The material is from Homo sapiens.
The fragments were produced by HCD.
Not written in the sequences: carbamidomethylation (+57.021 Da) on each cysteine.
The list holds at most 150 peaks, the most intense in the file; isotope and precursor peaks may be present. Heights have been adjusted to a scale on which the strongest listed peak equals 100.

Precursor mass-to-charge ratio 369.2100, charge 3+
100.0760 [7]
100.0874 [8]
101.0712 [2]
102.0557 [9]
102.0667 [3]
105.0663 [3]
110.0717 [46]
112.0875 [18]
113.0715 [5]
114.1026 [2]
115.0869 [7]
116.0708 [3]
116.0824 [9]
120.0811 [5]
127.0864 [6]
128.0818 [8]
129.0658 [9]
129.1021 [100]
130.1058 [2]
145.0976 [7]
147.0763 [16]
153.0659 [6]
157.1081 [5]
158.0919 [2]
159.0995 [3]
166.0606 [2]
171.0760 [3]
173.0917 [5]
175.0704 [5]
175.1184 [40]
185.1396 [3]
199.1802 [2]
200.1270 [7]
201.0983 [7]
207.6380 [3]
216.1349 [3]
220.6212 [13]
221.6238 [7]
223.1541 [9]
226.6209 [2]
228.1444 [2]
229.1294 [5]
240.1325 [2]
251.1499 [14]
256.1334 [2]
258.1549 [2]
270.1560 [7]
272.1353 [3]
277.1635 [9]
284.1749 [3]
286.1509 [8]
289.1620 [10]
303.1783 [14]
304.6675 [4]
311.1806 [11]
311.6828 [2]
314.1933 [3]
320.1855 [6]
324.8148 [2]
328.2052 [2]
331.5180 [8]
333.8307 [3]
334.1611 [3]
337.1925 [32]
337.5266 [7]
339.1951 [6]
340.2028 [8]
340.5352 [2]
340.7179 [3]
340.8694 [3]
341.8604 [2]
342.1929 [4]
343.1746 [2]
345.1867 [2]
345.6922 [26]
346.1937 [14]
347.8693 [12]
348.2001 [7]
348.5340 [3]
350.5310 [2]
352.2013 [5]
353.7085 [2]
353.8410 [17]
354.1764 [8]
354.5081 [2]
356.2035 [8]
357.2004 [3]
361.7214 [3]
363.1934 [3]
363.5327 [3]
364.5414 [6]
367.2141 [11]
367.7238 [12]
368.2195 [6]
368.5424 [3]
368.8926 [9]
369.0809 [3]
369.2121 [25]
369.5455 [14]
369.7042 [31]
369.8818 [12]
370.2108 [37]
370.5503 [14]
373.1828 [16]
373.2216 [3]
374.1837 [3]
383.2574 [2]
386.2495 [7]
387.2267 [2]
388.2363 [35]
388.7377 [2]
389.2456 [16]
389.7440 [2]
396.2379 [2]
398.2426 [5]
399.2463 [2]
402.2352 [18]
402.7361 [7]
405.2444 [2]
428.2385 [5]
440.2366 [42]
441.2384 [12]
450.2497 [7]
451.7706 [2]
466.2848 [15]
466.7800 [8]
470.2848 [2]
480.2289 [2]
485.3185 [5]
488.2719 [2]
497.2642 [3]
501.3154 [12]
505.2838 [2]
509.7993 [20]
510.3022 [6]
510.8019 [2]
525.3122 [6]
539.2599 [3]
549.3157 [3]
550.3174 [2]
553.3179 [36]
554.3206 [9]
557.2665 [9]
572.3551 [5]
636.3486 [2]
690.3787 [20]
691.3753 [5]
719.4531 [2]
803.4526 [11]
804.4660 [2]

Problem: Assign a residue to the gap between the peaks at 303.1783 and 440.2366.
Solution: Measured gap 137.0583 versus residue mass 137.0589: a match to histidine (H).

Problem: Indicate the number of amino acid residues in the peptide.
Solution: Peptide length = 9 residues.

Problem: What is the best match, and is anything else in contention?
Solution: SSKLHIHQR
Reliability: 0.99

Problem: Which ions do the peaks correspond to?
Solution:
immonium H 110.0717
y3 440.2366
y1 175.1184
b5 553.3179
y5++ 345.6922
prec+++ 369.2121
y8++ 509.7993
y5 690.3787
b7++ 402.2352
immonium R-NH3 112.0875
a2 147.0763
y7++ 466.2848
y2 303.1783
y5++ isotope 346.1937
prec+++ isotope 369.5455
y3++ 220.6212
y3 isotope 441.2384
prec+++ 2nd isotope 369.8818
b7 803.4526
b5++ 277.1635
b5 isotope 554.3206
y8+++ 340.2028
y2-NH3 286.1509
b7++ isotope 402.7361
y8++ isotope 510.3022
a5 525.3122
y1-H2O 157.1081
b2 175.0704
b4-H2O 398.2426
prec-NH3+++ 363.5327
y8+++ 2nd isotope 340.8694
y1-NH3 158.0919
immonium Q 101.0712
b4-H2O isotope 399.2463
y8+++ isotope 340.5352
y8++ 2nd isotope 510.8019